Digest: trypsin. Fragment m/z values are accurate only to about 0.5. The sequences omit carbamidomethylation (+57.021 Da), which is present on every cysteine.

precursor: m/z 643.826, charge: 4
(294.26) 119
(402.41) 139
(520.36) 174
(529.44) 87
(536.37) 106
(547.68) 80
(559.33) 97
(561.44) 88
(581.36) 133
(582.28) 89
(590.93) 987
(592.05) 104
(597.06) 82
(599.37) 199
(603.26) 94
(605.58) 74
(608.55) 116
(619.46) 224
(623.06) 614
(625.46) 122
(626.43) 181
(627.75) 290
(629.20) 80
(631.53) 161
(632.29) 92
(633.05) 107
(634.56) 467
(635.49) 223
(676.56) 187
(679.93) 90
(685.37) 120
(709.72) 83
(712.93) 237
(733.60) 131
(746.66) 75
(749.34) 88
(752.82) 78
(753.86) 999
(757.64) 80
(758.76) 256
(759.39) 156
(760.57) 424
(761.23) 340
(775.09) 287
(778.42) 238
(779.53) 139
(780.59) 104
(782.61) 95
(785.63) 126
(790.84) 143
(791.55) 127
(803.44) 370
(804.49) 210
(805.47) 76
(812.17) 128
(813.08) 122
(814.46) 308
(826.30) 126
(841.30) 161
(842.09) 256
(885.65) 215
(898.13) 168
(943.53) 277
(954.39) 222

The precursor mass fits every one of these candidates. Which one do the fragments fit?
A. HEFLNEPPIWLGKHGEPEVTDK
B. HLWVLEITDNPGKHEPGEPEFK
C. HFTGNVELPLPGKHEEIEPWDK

Chosen: B (HLWVLEITDNPGKHEPGEPEFK).

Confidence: confident
Peak labels:
y2: 294.26
y4: 520.36
b4: 536.37
b14+++: 547.68
b15+++: 590.93
b16+++: 623.06
y11++: 627.75
y12++: 676.56
y13++: 733.60
b13++: 752.82
b20+++ or b6-H2O: 760.57
b6: 778.42
b6 M+1: 779.53
y14++: 790.84
y7: 803.44
y7 M+1: 804.49
b15++: 885.65
y16++: 898.13